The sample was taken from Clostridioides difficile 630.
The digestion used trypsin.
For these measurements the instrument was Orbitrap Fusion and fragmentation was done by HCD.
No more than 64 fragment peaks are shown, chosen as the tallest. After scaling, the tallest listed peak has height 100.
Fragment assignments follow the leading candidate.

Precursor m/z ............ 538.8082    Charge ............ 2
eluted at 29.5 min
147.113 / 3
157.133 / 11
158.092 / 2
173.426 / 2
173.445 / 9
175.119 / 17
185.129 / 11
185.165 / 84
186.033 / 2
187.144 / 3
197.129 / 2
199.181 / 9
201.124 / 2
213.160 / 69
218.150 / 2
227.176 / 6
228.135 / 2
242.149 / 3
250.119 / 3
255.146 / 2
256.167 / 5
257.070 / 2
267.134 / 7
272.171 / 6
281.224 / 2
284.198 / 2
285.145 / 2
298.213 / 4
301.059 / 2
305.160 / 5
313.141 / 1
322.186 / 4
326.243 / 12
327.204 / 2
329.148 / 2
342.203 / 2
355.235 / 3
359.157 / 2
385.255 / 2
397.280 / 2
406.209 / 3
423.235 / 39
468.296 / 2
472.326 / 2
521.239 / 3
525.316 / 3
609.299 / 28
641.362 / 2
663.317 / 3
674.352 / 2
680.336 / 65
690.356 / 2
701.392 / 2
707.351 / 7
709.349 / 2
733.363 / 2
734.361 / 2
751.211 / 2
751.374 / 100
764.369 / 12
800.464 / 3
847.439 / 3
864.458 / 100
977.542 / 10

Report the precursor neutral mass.
Subtract 1.00728 from the m/z and multiply the result by 2: 1075.602 Da.

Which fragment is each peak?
{"864.458": "y8", "751.374": "y7", "185.165": "a2", "213.160": "b2", "680.336": "y6", "423.235": "y3", "609.299": "y5", "175.119": "y1", "326.243": "b3", "185.129": "int. LA", "157.133": "int. LA-CO", "977.542": "y9", "199.181": "int. LL-CO", "227.176": "int. LL", "256.167": "int. LAA", "305.160": "y2-NH3", "298.213": "int. LLA", "322.186": "y2", "847.439": "y8-NH3", "406.209": "y3-NH3", "521.239": "y4-NH3", "329.148": "int. AAAD", "397.280": "b4", "158.092": "y1-NH3", "359.157": "int. AADT", "733.363": "y7-H2O", "327.204": "int. LAAA"}

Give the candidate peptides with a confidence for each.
{"VLLAAADTFR": 0.99}

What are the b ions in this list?
b2, b3 and b4.

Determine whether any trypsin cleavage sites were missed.
Missed cleavages: none.

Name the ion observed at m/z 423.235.
m/z 423.235 is due to y3, that is, the last 3 residues (TFR), charge 1+.

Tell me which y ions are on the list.
y1, y2, y3, y5, y6, y7, y8 and y9.